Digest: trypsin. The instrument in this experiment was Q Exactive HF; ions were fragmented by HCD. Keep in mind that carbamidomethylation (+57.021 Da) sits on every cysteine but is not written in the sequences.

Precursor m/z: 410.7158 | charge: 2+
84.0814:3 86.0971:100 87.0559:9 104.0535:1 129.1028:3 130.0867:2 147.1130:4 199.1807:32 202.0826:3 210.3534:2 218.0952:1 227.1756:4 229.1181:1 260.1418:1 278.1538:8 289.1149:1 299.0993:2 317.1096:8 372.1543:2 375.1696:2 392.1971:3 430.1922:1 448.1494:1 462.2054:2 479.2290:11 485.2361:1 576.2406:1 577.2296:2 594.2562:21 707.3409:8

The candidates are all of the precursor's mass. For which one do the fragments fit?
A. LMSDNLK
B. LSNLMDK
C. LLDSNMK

Candidate C. How many b and y ions does each candidate match? 2 for A, 2 for B and 7 for C.

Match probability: 99%
Ions assigned:
imm(L/I): 86.0971
a2: 199.1807
y5: 594.2562
y4: 479.2290
imm(N): 87.0559
y6: 707.3409
internal DSN: 317.1096
y2: 278.1538
y1: 147.1130
b2: 227.1756
y1-18: 129.1028
y3: 392.1971
imm(K-17): 84.0814
internal SN: 202.0826
y3-17: 375.1696
internal DSN-18: 299.0993
y1-17: 130.0867
y5-17: 577.2296
y4-17: 462.2054
y5-17^2: 289.1149
internal DSNM: 448.1494
internal LDSN: 430.1922
internal LD: 229.1181
y5-18: 576.2406
y2-18: 260.1418
imm(M): 104.0535